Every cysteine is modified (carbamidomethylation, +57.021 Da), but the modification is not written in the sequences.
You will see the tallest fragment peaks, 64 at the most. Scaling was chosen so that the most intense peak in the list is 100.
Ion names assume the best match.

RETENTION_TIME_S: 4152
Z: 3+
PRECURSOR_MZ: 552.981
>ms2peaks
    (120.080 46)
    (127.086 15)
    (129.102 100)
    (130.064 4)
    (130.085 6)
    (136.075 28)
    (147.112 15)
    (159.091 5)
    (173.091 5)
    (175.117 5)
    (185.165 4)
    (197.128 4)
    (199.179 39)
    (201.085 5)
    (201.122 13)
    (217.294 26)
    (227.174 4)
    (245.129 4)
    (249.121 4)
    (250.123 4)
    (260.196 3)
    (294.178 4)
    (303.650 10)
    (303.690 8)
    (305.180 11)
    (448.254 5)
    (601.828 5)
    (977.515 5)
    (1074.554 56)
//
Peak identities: 147.112 (y1 +K), 260.196 (y2 +I), 448.254 (y4 +GM), 1074.554 (y10), 601.828 (y11 2+ +K), 227.174 (b2 +LL), 129.102 (y1-H2O), 130.085 (y1-NH3), 199.179 (a2)
Peptide: LLDIKPSSNLQGMIK, very high
Mods: none | Chemical formula: C73H129N19O22S | Backbone bonds with an ion: 6 of 14 | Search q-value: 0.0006 | Neutral mass: 1655.921 Da | Residues the ladder does not order: D3-I4, P6-Q11, G12-M13

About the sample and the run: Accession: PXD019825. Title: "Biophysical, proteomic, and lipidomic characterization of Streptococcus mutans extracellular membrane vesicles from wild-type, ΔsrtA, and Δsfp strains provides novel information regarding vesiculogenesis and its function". Sample from Streptococcus mutans serotype C. Recorded for this sample: material: cytoplasmic membrane; medium: Terleckyj defined medium; genotype: wild type. The proteins were cleaved with trypsin. The measurements were made on Q Exactive HF.